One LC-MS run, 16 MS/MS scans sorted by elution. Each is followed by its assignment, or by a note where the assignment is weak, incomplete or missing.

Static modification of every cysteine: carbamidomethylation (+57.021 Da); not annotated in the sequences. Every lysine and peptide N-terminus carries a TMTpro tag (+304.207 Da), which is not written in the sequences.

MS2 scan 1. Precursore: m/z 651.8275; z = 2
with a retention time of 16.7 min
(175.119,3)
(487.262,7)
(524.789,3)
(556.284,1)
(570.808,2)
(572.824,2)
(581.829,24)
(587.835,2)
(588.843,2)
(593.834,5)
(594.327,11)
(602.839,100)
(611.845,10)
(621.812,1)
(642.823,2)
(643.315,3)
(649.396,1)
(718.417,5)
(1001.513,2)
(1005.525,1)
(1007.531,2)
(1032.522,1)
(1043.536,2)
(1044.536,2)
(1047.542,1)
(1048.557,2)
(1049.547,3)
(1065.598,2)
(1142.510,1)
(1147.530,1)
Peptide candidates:
1. STRS(+79.97)PSQR (90%)
Bond coverage: 3 of 7
Source protein: G patch domain-containing protein 8 (GPATCH8, Q9UKJ3)
Taxon: Homo sapiens
Identified fragments:
mz,ion
602.839,precursor-98^2
487.262,y4
718.417,b4-98
175.119,y1
643.315,precursor-17^2
642.823,precursor-18^2
556.284,y5-98
649.396,b3

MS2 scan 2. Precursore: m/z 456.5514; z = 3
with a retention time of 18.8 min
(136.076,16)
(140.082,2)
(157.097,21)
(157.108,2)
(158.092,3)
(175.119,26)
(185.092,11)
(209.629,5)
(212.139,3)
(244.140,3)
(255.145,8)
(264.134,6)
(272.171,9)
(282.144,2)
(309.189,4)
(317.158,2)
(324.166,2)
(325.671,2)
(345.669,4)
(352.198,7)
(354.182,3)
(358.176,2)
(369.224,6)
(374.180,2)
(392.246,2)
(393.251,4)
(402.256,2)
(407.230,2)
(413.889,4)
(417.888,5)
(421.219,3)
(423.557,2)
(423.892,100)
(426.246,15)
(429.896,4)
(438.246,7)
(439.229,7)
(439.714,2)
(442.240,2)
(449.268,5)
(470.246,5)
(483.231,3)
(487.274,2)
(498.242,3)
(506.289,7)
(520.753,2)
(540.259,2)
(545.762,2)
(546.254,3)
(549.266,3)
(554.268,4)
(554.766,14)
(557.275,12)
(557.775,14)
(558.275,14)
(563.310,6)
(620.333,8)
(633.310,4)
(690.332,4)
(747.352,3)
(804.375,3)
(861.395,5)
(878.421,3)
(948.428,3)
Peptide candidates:
1. SGGGGYS(+79.97)SRR (80%)
2. SGGGGYSS(+79.97)RR (15%)
Same sequence; the site is what is uncertain.
Source protein: Serine/arginine-rich splicing factor 6 (SRSF6, Q13247)
Taxon: Homo sapiens
Identified fragments under the best match:
mz,ion
423.892,precursor-98^3
175.119,y1
136.076,imm Y
620.333,b5
506.289,b3
563.310,b4
449.268,b2
209.629,y3^2
244.140,y4-98^2
354.182,y6-98^2
878.421,y9-98
158.092,y1-17
487.274,y4-98
392.246,b1
439.714,y9-98^2
157.108,y1-18
325.671,y5-98^2

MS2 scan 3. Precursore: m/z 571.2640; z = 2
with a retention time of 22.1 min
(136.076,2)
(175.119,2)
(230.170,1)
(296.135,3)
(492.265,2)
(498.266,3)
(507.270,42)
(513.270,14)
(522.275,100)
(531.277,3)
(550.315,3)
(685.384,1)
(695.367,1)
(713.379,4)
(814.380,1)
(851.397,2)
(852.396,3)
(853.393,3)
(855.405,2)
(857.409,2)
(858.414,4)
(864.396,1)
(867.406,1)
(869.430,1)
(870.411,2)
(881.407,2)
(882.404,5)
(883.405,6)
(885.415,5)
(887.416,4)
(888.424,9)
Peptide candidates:
1. SGTYSS(+79.97)R (55%)
2. SGTYS(+79.97)SR (40%)
Same sequence; the site is what is uncertain.
Source protein: Cyclin-L1 (CCNL1, Q9UK58)
Taxon: Homo sapiens
Identified fragments under the best match:
mz,ion
522.275,precursor-98^2
713.379,b4
550.315,b3
136.076,imm Y
175.119,y1
869.430,b6-98
685.384,a4
695.367,b4-18

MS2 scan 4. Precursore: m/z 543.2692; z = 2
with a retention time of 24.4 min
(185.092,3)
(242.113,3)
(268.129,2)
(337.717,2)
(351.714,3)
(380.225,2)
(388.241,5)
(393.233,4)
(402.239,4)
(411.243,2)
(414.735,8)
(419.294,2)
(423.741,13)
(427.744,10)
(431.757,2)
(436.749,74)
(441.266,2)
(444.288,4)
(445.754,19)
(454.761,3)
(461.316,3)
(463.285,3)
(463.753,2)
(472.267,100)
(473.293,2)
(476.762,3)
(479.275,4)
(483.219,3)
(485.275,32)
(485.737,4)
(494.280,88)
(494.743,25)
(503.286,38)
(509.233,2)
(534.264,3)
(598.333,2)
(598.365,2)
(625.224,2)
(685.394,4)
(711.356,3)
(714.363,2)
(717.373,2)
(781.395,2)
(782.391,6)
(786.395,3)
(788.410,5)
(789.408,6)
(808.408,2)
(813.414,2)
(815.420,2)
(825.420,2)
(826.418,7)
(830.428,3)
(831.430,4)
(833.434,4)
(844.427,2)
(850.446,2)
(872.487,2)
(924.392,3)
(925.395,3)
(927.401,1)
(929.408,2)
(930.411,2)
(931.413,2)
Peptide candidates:
1. RPGSTS(+79.97)P (90%)
2. RPGST(+79.97)SP (5%)
Same sequence; the site is what is uncertain.
Bond coverage: 4 of 6
Identified fragments under the best match:
mz,ion
494.280,precursor-98^2
436.749,b6-98^2
402.239,b5^2
485.737,b6^2
393.233,b5-18^2
685.394,b4-17
185.092,y2-98
461.316,b1
242.113,PGS internal
534.264,precursor-18^2
351.714,b4^2
598.365,b3-17
625.224,y6
872.487,b6-98

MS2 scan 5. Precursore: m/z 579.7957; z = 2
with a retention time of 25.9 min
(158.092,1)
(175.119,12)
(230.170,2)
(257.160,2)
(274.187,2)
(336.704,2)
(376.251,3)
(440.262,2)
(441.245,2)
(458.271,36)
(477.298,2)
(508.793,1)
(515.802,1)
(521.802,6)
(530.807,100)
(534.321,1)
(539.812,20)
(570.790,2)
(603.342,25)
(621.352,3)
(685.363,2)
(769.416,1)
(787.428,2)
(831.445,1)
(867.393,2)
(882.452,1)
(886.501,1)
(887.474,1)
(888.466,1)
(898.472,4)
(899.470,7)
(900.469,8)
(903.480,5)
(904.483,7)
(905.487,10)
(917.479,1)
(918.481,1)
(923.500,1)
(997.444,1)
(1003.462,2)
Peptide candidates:
1. ATGS(+79.97)PSVR (99%)
Bond coverage: 6 of 7
Source protein: Coiled-coil domain-containing protein 71 (CCDC71, Q8IV32)
Taxon: Homo sapiens
Identified fragments:
mz,ion
530.807,precursor-98^2
458.271,y4
603.342,b4-98
175.119,y1
376.251,b1
570.790,precursor-18^2
787.428,b6-98
440.262,y4-18
274.187,y2
685.363,y7-98
441.245,y4-17
867.393,b6-18
477.298,b2
257.160,y2-17
886.501,b7-98
534.321,b3
158.092,y1-17

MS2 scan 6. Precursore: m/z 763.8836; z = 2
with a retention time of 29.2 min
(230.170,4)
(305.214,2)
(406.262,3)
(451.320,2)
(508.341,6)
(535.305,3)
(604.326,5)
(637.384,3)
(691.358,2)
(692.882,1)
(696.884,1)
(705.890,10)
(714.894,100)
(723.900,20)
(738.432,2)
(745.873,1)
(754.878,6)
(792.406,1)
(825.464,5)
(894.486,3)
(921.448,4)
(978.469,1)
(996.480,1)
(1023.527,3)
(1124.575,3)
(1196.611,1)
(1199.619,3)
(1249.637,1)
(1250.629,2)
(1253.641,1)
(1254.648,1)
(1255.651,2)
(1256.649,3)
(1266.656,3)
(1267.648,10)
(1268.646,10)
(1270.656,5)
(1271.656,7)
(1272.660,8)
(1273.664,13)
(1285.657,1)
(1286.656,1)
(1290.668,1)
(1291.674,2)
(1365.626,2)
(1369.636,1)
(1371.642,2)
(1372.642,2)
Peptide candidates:
1. TES(+79.97)STEGK (98%)
Bond coverage: 7 of 7
Source protein: Matrin-3 (MATR3, P43243)
Taxon: Homo sapiens
Identified fragments:
mz,ion
714.894,precursor-98^2
508.341,y2
754.878,precursor-18^2
604.326,b3-98
825.464,y5
921.448,b6-98
1023.527,y7-98
406.262,b1
535.305,b2
894.486,y6-98
637.384,y3
305.214,whole tag
738.432,y4
451.320,y1
691.358,b4-98
978.469,b7-98
792.406,b5-98

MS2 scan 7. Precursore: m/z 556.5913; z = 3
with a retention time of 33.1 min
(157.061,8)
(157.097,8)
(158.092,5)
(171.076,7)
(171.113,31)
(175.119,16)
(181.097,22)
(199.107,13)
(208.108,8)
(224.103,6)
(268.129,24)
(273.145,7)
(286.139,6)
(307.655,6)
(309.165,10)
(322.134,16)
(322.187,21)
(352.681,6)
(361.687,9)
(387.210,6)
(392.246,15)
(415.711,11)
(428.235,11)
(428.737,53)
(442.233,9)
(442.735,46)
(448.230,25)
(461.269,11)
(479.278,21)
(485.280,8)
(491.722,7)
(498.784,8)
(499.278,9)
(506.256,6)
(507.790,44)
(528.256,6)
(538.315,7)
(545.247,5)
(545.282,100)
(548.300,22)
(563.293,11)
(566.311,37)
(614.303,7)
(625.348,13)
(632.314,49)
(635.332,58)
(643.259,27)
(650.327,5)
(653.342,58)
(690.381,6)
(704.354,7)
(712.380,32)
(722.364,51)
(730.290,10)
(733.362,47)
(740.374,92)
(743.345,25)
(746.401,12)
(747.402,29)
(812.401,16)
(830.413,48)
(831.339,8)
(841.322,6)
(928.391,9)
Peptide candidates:
1. SSSSSPTSPGS(+79.97)FR (99%)
Bond coverage: 10 of 12
Source protein: Serine/threonine-protein kinase DCLK2 (DCLK2, Q8N568)
Taxon: Homo sapiens
Identified fragments:
mz,ion
545.282,y5-98
740.374,b5
653.342,b4
635.332,b4-18
722.364,b5-18
632.314,y6-98
830.413,y8-98
733.362,y7-98
566.311,b3
712.380,a5
171.113,PT-28 internal
643.259,y5
448.230,y4-98
268.129,SPT-18 internal
548.300,b3-18
181.097,PT-18 internal
322.187,y2
479.278,b2
322.134,y5^2
175.119,y1
392.246,b1
199.107,PT internal
625.348,a4
415.711,y8-98^2
461.269,b2-18
730.290,y6
928.391,y8
831.339,y7
273.145,y5-98^2
538.315,a3
286.139,SPT internal
158.092,y1-17

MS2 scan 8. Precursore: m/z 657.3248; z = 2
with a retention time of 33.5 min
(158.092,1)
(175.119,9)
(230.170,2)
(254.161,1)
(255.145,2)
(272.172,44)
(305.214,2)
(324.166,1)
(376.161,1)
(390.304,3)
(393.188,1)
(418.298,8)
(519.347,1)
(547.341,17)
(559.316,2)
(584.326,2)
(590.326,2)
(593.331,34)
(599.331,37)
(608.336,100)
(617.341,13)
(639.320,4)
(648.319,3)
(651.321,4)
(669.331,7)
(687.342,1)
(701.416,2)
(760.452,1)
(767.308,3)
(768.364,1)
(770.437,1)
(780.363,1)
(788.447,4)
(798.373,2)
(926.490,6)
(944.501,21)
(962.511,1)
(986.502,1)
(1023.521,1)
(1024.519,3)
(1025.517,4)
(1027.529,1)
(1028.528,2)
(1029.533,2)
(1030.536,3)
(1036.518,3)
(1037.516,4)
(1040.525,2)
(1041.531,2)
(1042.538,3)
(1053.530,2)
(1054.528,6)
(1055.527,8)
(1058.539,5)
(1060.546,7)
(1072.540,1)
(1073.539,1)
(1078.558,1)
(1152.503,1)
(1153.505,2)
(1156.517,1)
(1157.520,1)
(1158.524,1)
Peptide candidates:
1. IEPGSSS(+79.97)PR (98%)
Bond coverage: 6 of 8
Source protein: Ras-specific guanine nucleotide-releasing factor RalGPS1 (RALGPS1, Q5JS13)
Taxon: Homo sapiens
Identified fragments:
mz,ion
608.336,precursor-98^2
272.172,y2
944.501,b7-98
547.341,b2
175.119,y1
418.298,b1
669.331,y7-98
788.447,b5
390.304,a1
767.308,y7
648.319,precursor-18^2
798.373,y8-98
255.145,y2-17
701.416,b4
305.214,whole tag
770.437,b5-18
760.452,a5
254.161,y2-18
158.092,y1-17
519.347,a2

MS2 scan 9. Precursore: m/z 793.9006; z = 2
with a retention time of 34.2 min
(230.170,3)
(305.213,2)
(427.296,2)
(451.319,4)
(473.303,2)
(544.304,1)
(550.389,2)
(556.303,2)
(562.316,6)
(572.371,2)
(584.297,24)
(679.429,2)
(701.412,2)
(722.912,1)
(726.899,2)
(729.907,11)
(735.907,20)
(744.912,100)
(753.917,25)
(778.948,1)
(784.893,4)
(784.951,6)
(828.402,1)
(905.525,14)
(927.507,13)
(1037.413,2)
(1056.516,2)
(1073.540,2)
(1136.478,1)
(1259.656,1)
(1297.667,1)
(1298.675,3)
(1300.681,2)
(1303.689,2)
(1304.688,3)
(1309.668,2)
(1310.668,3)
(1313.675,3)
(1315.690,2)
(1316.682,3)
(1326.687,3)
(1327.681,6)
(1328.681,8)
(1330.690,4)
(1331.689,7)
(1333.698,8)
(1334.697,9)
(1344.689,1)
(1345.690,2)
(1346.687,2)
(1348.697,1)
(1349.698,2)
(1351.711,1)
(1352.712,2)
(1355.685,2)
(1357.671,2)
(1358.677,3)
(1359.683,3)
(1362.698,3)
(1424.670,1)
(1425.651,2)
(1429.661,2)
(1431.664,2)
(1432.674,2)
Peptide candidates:
1. SY(+79.97)DTGEVK (60%)
2. SYDT(+79.97)GEVK (20%)
3. S(+79.97)YDTGEVK (10%)
Same sequence; the site is what is uncertain.
Source protein: Titin (TTN, Q8WZ42)
Taxon: Homo sapiens
Identified fragments under the best match:
mz,ion
744.912,precursor-98^2
451.319,y1
784.893,precursor-18^2
679.429,y3
550.389,y2
1037.413,b6
305.213,whole tag
1136.478,b7

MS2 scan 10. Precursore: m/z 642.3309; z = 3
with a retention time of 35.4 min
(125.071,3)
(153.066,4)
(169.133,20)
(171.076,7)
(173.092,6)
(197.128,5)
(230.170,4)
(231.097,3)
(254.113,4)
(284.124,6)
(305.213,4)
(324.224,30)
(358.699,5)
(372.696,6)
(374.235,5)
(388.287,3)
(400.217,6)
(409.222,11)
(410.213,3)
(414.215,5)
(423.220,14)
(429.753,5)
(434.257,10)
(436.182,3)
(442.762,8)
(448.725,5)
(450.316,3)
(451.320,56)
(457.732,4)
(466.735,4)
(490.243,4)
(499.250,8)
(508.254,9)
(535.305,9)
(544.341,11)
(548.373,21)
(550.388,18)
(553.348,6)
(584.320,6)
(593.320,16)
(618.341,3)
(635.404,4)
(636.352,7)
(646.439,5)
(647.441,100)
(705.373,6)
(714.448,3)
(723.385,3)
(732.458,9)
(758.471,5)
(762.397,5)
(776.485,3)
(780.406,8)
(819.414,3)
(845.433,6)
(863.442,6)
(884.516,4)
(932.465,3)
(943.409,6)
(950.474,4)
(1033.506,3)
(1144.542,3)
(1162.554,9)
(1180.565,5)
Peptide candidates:
1. ETTSGTS(+79.97)TEPVK (45%)
2. ETTSGT(+79.97)STEPVK (40%)
3. ETTSGTST(+79.97)EPVK (10%)
Same sequence; the site is what is uncertain.
Source protein: Cyclin-dependent kinase 12 (CDK12, Q9NYV4)
Taxon: Homo sapiens
Identified fragments under the best match:
mz,ion
647.441,y3
451.320,y1
324.224,y3^2
169.133,PV-28 internal
550.388,y2
434.257,b1
535.305,b2
780.406,b5
636.352,b3
863.442,b6-18
705.373,b4-18
1180.565,b9-98
758.471,y4-18
197.128,PV internal
762.397,b5-18
950.474,b7-98
305.213,whole tag
723.385,b4
776.485,y4
231.097,TE internal
618.341,b3-18

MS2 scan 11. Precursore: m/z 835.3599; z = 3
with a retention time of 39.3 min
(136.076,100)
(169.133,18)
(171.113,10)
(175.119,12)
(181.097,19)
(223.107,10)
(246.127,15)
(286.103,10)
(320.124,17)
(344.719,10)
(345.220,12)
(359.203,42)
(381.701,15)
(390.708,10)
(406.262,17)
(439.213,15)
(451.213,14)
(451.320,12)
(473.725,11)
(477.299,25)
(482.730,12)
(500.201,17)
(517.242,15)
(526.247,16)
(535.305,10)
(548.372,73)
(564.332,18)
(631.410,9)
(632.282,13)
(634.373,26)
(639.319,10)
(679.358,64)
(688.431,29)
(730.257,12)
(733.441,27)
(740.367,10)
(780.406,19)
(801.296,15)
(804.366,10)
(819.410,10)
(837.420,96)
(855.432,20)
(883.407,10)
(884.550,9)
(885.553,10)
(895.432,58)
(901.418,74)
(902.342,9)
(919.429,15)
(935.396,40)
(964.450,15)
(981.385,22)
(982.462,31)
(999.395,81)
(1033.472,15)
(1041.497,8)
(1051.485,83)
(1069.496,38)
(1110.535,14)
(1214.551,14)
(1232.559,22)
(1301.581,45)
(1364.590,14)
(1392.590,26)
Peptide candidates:
1. TASDTDSSYCIPTAGM(+15.99)S(+79.97)PSR (99%)
Bond coverage: 16 of 19
Source protein: GRB2-associated-binding protein 1 (GAB1, Q13480)
Taxon: Homo sapiens
Identified fragments:
mz,ion
136.076,imm Y
1051.485,b8-18
999.395,y9
901.418,y9-98
679.358,b4
895.432,b6
359.203,y3
935.396,y9-64
1069.496,b8
982.462,b7
1392.590,b10
477.299,b2
1232.559,b9
981.385,y9-18
780.406,b5
564.332,b3
500.201,y9^2
406.262,b1
964.450,b7-18
801.296,y7
1214.551,b9-18
451.213,y9-98^2
1364.590,a10
632.282,y6-98
175.119,y1
730.257,y6
804.366,y8-98
902.342,y8
1041.497,a8

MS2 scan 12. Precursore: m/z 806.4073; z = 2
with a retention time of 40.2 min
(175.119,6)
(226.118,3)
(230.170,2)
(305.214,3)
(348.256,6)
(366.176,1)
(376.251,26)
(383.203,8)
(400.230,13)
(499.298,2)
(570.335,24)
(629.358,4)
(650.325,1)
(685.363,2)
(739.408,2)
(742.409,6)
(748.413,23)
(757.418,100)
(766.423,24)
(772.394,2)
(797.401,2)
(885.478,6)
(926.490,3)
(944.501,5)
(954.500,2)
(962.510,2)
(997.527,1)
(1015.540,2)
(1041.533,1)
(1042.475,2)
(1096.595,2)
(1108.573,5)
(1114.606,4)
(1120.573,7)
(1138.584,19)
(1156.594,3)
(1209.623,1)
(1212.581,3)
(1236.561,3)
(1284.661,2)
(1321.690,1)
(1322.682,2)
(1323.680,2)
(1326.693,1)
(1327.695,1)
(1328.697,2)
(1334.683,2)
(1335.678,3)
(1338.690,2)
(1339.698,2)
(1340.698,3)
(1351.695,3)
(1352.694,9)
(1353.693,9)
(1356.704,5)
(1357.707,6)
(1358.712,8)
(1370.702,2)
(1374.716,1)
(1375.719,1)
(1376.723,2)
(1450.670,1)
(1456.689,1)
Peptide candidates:
1. APSS(+79.97)LSDAVPQR (80%)
2. APS(+79.97)SLSDAVPQR (15%)
Same sequence; the site is what is uncertain.
Source protein: SURP and G-patch domain-containing protein 2 (SUGP2, Q8IX01)
Taxon: Homo sapiens
Identified fragments under the best match:
mz,ion
757.418,precursor-98^2
376.251,b1
570.335,y5
1138.584,y11-98
400.230,y3
383.203,y3-17
885.478,y8
175.119,y1
348.256,a1
944.501,b7-98
1114.606,b9-98
629.358,b4-98
1236.561,y11
305.214,whole tag
226.118,PQ internal
1212.581,b9
797.401,precursor-18^2
772.394,y7
1015.540,b8-98
499.298,y4
954.500,y9-98
685.363,y6
1042.475,b7
1041.533,y10-98

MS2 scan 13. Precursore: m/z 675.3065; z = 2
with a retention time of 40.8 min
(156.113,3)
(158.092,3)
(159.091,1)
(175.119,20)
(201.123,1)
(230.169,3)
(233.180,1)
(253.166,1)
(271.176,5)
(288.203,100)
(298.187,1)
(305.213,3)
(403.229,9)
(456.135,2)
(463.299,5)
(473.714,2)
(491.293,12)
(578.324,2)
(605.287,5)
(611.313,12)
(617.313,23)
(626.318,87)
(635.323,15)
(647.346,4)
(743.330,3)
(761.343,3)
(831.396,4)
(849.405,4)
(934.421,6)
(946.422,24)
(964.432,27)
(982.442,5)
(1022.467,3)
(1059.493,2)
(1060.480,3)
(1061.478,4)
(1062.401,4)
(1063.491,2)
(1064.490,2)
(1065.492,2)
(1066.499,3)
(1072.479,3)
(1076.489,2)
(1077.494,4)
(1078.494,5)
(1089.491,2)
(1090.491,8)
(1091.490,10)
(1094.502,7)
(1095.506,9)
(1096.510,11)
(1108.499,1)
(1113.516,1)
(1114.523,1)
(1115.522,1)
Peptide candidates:
1. WSS(+79.97)SDDIR (95%)
Bond coverage: 6 of 7
Source protein: Probable G-protein coupled receptor 162 (GPR162, Q16538)
Taxon: Homo sapiens
Identified fragments:
mz,ion
288.203,y2
626.318,precursor-98^2
964.432,b6-98
175.119,y1
491.293,b1
403.229,y3
271.176,y2-17
463.299,a1
605.287,y5
849.405,b5-98
1062.401,b6
647.346,b3-98
761.343,y7-98
158.092,y1-17
305.213,whole tag
578.324,b2
159.091,imm W

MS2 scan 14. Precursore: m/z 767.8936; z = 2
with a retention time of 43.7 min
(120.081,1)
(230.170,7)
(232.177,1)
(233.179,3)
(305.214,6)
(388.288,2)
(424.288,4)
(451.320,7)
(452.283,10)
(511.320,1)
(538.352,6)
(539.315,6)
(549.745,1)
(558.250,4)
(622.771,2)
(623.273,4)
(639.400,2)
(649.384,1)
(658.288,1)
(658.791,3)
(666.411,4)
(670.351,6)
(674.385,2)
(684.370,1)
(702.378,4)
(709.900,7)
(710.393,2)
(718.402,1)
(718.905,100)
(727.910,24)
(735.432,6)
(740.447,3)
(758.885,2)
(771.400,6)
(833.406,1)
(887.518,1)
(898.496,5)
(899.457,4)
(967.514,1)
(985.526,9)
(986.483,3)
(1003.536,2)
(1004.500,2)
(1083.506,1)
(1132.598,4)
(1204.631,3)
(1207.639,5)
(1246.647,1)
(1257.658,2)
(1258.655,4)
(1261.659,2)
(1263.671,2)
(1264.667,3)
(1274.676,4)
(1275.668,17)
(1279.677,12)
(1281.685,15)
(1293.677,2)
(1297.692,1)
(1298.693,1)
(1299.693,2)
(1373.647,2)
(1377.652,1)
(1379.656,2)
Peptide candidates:
1. FSYS(+79.97)QSK (99%)
Bond coverage: 6 of 6
Source protein: Serine/arginine-rich splicing factor 12 (SRSF12, Q8WXF0)
Taxon: Homo sapiens
Identified fragments:
mz,ion
718.905,precursor-98^2
452.283,b1
985.526,y6-98
451.320,y1
538.352,y2
735.432,y4-98
771.400,b4-98
305.214,whole tag
539.315,b2
898.496,y5-98
702.378,b3
424.288,a1
666.411,y3
899.457,b5-98
986.483,b6-98
758.885,precursor-18^2
674.385,a3
120.081,imm F
1083.506,y6
511.320,a2
649.384,y3-17
833.406,y4
684.370,b3-18

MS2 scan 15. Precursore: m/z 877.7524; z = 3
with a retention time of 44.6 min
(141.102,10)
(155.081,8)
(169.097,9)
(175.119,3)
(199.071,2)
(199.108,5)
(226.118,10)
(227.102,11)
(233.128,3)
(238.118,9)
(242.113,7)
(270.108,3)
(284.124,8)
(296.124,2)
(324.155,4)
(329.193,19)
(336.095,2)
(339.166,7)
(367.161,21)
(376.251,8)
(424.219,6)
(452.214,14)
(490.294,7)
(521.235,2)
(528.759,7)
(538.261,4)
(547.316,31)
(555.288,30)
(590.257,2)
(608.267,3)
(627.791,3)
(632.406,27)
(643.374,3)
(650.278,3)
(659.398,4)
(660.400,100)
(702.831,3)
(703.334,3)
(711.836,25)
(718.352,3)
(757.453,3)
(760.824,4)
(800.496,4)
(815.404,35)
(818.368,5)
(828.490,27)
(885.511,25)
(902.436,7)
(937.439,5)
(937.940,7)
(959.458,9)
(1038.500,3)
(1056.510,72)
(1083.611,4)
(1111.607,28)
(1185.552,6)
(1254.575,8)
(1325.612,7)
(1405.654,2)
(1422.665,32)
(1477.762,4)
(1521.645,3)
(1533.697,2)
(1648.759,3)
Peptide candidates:
1. ANGLPAGPEPAS(+79.97)EPGSPYPEGPR (99%)
Bond coverage: 17 of 22
Source protein: Pleckstrin homology domain-containing family A member 6 (PLEKHA6, Q9Y2H5)
Taxon: Homo sapiens
Identified fragments:
mz,ion
660.400,b4
1056.510,y10
815.404,y7
1422.665,y14-98
547.316,b3
555.288,y5
1111.607,b9
828.490,b6
632.406,a4
711.836,y14-98^2
885.511,b7
329.193,y3
452.214,PAGPE internal
227.102,PE internal
226.118,PAG internal
141.102,PA-28 internal
959.458,y9
169.097,PA internal
1254.575,y12-98
284.124,GPE internal
155.081,GP internal
376.251,b1
490.294,b2
528.759,y10^2
902.436,y8
339.166,PGSP internal
937.940,y19-98^2 M+1
242.113,PGS internal
1325.612,y13-98
1185.552,y11
937.439,y19-98^2
199.108,PE-28 internal
800.496,a6
1083.611,a9
760.824,y14^2
324.155,PEP internal
1477.762,b13-98
538.261,y5-17
1648.759,y16-98
1038.500,y10-18
718.352,y6
757.453,b5
643.374,b4-17
627.791,y12-98^2
175.119,y1
336.095,PAS(+79.97) internal

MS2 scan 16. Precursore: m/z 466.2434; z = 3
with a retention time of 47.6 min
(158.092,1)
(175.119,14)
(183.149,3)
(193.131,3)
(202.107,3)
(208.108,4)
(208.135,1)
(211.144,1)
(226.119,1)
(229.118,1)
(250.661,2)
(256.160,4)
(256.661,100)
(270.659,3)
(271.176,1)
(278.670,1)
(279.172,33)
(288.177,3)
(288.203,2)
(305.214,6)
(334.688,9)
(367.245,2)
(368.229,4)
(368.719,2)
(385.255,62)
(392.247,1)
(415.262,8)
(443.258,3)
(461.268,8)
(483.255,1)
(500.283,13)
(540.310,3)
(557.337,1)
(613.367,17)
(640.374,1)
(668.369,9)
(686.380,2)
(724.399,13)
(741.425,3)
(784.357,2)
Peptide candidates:
1. SS(+79.97)PQLDPLR (98%)
Bond coverage: 7 of 8
Source protein: Protein LSM14 homolog A (LSM14A, Q8ND56)
Taxon: Homo sapiens
Identified fragments:
mz,ion
385.255,y3
613.367,y5
175.119,y1
500.283,y4
724.399,y6-17
461.268,b2-98
305.214,whole tag
368.229,y3-17
193.131,y3^2
741.425,y6
183.149,PL-28 internal
686.380,b4-98
367.245,y3-18
784.357,b4
288.203,y2
226.119,PQ internal
271.176,y2-17
392.247,b1
483.255,y4-17
211.144,PL internal
229.118,LD internal
158.092,y1-17

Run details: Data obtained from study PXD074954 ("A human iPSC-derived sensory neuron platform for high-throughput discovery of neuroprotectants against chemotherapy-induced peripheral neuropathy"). Sample source (organism): Homo sapiens. Sample details: run type: fraction series; extract: Fe-NTA phosphopeptide enrichment; fraction: 21. Protease used: trypsin. Setup: Orbitrap Ascend, HCD.